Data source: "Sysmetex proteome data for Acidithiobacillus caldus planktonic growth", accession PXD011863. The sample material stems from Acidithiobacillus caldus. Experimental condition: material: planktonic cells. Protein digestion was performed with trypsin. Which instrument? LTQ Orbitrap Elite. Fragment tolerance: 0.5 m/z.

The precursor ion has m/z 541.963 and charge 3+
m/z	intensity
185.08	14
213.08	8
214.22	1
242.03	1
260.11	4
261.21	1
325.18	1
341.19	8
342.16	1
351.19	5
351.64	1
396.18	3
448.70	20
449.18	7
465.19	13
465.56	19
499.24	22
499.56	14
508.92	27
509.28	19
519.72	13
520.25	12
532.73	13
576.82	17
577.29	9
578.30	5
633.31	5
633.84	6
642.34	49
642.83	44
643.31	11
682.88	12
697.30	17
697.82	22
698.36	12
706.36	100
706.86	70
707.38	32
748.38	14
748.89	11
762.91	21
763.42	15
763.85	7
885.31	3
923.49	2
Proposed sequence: VLQMHANERREIK
Probability correct: 0.99
Modifications: none; Chemical formula: C68H118N24O20S; Theoretical neutral mass: 1622.8675 Da; Share of listed intensity explained: 40%; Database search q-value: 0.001; Source protein: Elongation factor G (fusA, A0A1E7YXP9); Protein positions: 362-374; Organism: Acidithiobacillus caldus; Measured neutral mass: 1622.867 Da
Labelled peaks: 706.36: y11(2+); 642.34: y10(2+); 499.24: y8-H2O(2+); 762.91: y12(2+); 509.28: y12(3+); 576.82: y9(2+); 185.08: a2; 682.88: b11(2+); 341.19: b3; 213.08: b2; 351.19: y5(2+); 633.31: y10-H2O(2+); 260.11: y2; 923.49: b8